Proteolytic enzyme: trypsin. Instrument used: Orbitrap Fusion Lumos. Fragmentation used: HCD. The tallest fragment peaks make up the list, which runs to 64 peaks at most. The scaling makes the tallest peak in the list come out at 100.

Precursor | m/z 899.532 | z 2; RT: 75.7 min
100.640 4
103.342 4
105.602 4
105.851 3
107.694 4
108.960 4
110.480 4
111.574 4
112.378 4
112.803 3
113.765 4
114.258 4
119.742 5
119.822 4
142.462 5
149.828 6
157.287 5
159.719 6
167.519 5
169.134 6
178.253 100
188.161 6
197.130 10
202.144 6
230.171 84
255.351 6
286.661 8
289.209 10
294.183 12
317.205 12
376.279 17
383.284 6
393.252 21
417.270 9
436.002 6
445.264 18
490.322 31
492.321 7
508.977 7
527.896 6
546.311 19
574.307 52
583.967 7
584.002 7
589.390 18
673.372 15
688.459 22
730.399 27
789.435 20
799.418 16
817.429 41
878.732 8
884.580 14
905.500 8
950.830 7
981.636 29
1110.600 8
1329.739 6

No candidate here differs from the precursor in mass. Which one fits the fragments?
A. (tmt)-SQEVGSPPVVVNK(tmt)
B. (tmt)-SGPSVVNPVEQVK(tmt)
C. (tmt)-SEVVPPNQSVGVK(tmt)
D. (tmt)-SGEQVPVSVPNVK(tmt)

Pick A, (tmt)-SQEVGSPPVVVNK(tmt). b and y ions matched in the spectrum: 13 for A, 2 for B, 2 for C and 4 for D.

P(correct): 0.99
Fragment matches:
ion	m/z
int PV-CO	169.134
int PV	197.130
cleaved tag	230.171
a(1)	289.209
int PPV	294.183
b(1)	317.205
y(1)	376.279
int PPVV	393.252
a(2)	417.270
b(2)	445.264
y(2)	490.322
int PPVVV	492.321
a(3)	546.311
b(3)	574.307
y(3)	589.390
b(4)	673.372
y(4)	688.459
b(5)	730.399
a(6)	789.435
b(6)-H2O	799.418
b(6)	817.429
y(6)	884.580
y(7)	981.636
b(9)	1110.600